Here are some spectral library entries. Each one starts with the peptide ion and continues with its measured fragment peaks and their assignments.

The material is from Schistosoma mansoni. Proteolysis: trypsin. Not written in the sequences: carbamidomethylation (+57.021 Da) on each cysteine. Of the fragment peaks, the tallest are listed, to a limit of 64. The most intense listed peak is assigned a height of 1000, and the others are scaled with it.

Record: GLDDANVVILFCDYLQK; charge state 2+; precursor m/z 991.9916
    1929.6118:438
    1397.7550:313 "y11"
    1388.9688:339
    1299.6467:411 "b12-H2O"
    1298.6699:500 "y10"
    1201.5696:372
    1200.5858:379
    1097.5007:322
    1060.5442:315
    973.4553:607 "y7"
    904.4543:327
    866.4827:318
    864.9388:288
    826.3914:310 "y6"
    812.3507:288
    793.3969:350
    784.3678:276
    772.4202:342
    766.1394:348
    697.3448:256
    668.2960:288 "b7-NH3"
    657.4048:303
    639.2623:358
    601.2311:309
    592.2505:329
    586.2336:367
    518.2949:268
    487.1716:864
    456.2050:276
    439.1278:296
    423.1316:260
    388.2518:388 "y3"
    358.1239:389
    325.1867:262
    311.1714:297
    288.2016:813
    286.1381:340 "b3"
    276.0643:262
    261.1578:339
    258.1431:674 "a3"
    258.1086:272
    245.0755:766
    244.0922:598
    242.1491:1000
    233.1641:316
    229.1177:465
    228.1340:431
    227.1019:362
    216.0974:430
    215.1383:397
    213.0864:564
    212.1018:357
    211.1445:274
    201.1228:796
    197.1281:747
    187.1432:288
    187.0714:324
    183.1124:284
    175.1184:872
    173.1284:584
    171.1126:324 "b2"
    159.0913:394
    147.1124:792 "y1"
    143.1158:338 "a2"
Est. probability: 90%

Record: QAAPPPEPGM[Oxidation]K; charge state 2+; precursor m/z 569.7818
    1011.5129:231
    899.5348:83
    875.4514:76
    868.4224:338 "y8"
    804.4252:326 "y8-CH4SO"
    771.3674:704 "y7"
    714.4131:252
    707.3713:546 "y7-CH4SO"
    674.3169:204 "y6"
    643.3734:99
    610.3199:149 "y6-CH4SO"
    450.2726:64
    448.2213:308 "y4"
    423.1983:65
    421.2074:159 "PPPE internal"
    384.2236:344 "y4-CH4SO"
    343.2073:153
    332.1355:63
    331.1967:237
    324.1557:86 "PPE internal"
    308.1698:75
    307.1860:146
    271.1398:190 "b3"
    258.1448:100
    254.1123:191 "b3-NH3"
    253.1295:158 "b3-H2O"
    249.0979:91
    244.1647:100
    240.1337:90 "AAP internal"
    239.1536:107
    234.1457:85
    226.1184:77
    208.1076:68
    200.1027:269 "b2"
    195.1129:64
    195.0875:383
    186.1236:191
    185.1644:66
    183.0760:96 "b2-NH3"
    182.0922:232 "b2-H2O"
    178.0613:100
    175.1187:230
    169.1333:73
    169.0969:182
    167.0925:173
    165.1131:83
    155.0924:71
    155.0810:185
    149.0233:74
    147.1124:466 "y1"
    143.0810:83
    141.1019:158
    136.0756:147
    130.0862:348 "y1-NH3"
    129.1020:990 "y1-H2O"
    126.0550:90
    115.0869:86
    110.0714:1000
    102.0551:81 "immonium E"
    101.0711:171 "a1"
    98.0602:68
    86.0966:520
    84.0812:788 "immonium K-NH3"
    84.0445:192 "immonium E-H2O"
Est. probability: 99%

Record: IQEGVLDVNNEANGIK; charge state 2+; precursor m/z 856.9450
    1471.7429:403 "y14"
    1453.7338:87 "y14-H2O"
    1342.7014:524 "y13"
    1325.6580:121 "y13-NH3"
    1186.6055:1000 "y11"
    1169.5880:130 "y11-NH3"
    1073.5208:807 "y10"
    1056.5079:107
    958.4939:553 "y9"
    859.4296:630 "y8"
    842.3978:200 "y8-NH3"
    814.3493:84
    771.3992:87
    753.3741:106
    745.3835:288 "y7"
    631.3427:203 "y6"
    572.2271:95
    552.3395:87
    527.2816:80 "b5"
    516.3024:299
    502.2983:424 "y5"
    499.2879:138 "a5"
    459.2183:113
    453.2707:82
    439.2564:96
    431.2610:328 "y4"
    428.2137:131 "b4"
    414.1896:129
    411.2607:116
    397.1693:218
    396.1854:95
    371.1915:164 "b3"
    369.1755:357
    368.1922:89
    342.2022:123
    324.2272:269
    317.2186:157 "y3"
    315.1297:282 "QEG internal"
    306.1655:83
    297.1192:120 "QEG-H2O internal"
    296.1967:90
    286.1394:314 "EGV internal"
    258.1438:130
    258.1083:240 "QE internal"
    242.1495:740 "b2"
    241.0811:94
    240.1334:146
    225.1227:330 "b2-NH3"
    216.0975:155
    213.1590:195 "VL internal"
    211.1440:393
    208.0966:121
    201.1233:170
    197.1279:84
    187.0717:150 "EG internal"
    185.1649:206 "VL-CO internal"
    183.1487:270
    175.1189:211
    147.1126:310 "y1"
    136.0756:273
    131.1178:342
    130.0862:155 "y1-NH3"
    129.1024:373 "y1-H2O"
    120.0810:154
Est. probability: 99%